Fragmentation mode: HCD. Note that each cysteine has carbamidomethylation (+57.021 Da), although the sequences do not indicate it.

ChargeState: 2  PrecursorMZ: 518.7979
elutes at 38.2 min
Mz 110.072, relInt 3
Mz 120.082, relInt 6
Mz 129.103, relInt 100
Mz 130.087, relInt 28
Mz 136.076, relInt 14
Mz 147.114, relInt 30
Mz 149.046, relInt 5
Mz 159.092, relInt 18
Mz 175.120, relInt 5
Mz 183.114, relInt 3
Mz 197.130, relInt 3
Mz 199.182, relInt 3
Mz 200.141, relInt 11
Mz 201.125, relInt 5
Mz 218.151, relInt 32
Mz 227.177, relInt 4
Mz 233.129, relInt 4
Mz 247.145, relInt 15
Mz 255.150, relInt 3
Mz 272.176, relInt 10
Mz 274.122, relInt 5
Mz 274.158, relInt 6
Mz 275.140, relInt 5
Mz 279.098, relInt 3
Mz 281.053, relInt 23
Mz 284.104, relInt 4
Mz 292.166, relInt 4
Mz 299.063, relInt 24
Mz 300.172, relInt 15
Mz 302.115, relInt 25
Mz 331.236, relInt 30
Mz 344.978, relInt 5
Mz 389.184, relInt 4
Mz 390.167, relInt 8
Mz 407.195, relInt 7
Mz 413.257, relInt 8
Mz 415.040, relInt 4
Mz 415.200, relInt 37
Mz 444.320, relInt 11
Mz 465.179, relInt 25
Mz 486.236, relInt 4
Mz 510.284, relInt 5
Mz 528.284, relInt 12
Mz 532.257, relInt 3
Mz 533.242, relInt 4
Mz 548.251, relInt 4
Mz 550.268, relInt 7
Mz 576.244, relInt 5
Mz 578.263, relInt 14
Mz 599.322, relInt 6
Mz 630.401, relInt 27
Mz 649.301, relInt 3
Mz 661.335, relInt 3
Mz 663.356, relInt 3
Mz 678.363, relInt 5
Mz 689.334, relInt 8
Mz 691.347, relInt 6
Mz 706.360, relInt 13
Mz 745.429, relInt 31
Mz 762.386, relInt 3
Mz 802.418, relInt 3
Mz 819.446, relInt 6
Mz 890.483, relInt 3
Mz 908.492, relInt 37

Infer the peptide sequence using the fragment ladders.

Precursor m/z 518.7979, charge 2+, neutral mass 1035.581 Da.

y series, read from the C-terminus, beginning at water plus a proton (19.018):
y1 147.114: +128.096 = K
y2 218.151: +71.037 = A
y3 331.236: +113.085 = L/I
y4 444.320: +113.084 = L/I
y5 630.401: +186.081 = W
y6 745.429: +115.028 = D
y7 908.492: +163.063 = Y
Spacing between the final y ion and MH+: 128.10 = K

With a proton (1.007) as the starting point, the b ladder from the N-terminus reads:
b2 292.166: +291.159 = possibly K + Y (order not shown)
b3 407.195: +115.029 = D
b5 706.360: +299.165 = possibly L/I + W (order not shown)
b6 819.446: +113.086 = L/I
b7 890.483: +71.037 = A
Delta (MH+ - H2O - last b): 128.09 = K

The match is the peptide KYDWLLAK. Its calculated mass is 1035.575 Da. The mass differences alone cannot distinguish L from I.

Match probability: 0.99
Peak assignments: 129.103 is y1-H2O | 130.087 is y1-NH3 | 136.076 is Y immonium | 147.114 is y1 | 159.092 is W immonium | 199.182 is int. LL-CO | 200.141 is y2-H2O | 201.125 is y2-NH3 | 218.151 is y2 | 227.177 is int. LL | 272.176 is int. WL-CO | 274.122 is int. DW-CO | 274.158 is b2-H2O | 275.140 is b2-NH3 | 279.098 is int. YD | 292.166 is b2 | 300.172 is int. WL | 302.115 is int. DW | 331.236 is y3 | 389.184 is b3-H2O | 390.167 is b3-NH3 | 407.195 is b3 | 413.257 is int. WLL | 415.200 is int. DWL | 444.320 is y4 | 465.179 is int. YDW | 510.284 is p-NH3²⁺ | 528.284 is int. DWLL | 576.244 is b4-NH3 | 578.263 is int. YDWL | 630.401 is y5 | 678.363 is a5 | 689.334 is b5-NH3 | 706.360 is b5 | 745.429 is y6 | 802.418 is b6-NH3 | 819.446 is b6 | 890.483 is b7 | 908.492 is y7